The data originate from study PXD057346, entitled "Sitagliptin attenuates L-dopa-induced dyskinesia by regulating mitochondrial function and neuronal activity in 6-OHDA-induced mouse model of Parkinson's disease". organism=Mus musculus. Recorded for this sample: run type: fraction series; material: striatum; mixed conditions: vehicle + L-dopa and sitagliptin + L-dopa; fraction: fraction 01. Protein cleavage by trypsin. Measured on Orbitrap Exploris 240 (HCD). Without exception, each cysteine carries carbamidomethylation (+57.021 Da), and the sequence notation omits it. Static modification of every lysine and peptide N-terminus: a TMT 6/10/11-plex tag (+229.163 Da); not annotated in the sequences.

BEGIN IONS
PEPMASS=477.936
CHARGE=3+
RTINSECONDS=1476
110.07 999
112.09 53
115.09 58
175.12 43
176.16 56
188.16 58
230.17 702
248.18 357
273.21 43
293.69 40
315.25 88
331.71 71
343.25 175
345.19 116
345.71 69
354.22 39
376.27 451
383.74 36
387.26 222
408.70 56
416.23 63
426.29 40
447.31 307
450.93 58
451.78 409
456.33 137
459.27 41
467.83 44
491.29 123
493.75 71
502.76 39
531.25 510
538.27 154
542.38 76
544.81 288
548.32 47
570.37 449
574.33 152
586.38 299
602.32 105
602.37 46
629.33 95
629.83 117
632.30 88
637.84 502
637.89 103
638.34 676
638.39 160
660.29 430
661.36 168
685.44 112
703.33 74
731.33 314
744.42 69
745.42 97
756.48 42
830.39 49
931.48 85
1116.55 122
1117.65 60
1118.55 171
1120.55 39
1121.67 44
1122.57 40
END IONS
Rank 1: IINHSM[+15.9949]DK - 0.90
Mods: oxidation on M6
Elemental formula: C56[13C]8H108N14[15N]2O18S
Bonds covered: 6 of 7
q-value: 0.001
Fragment matches:
376.27,y1 +K
491.29,y2 +D
343.25,b1 +I
456.33,b2 +I
570.37,b3 +N
354.22,b4^2 +H
574.33,y3-64
661.36,y4-64
345.71,b4-17^2
315.25,a1
542.38,a3
110.07,Imm-H
230.17,intact tag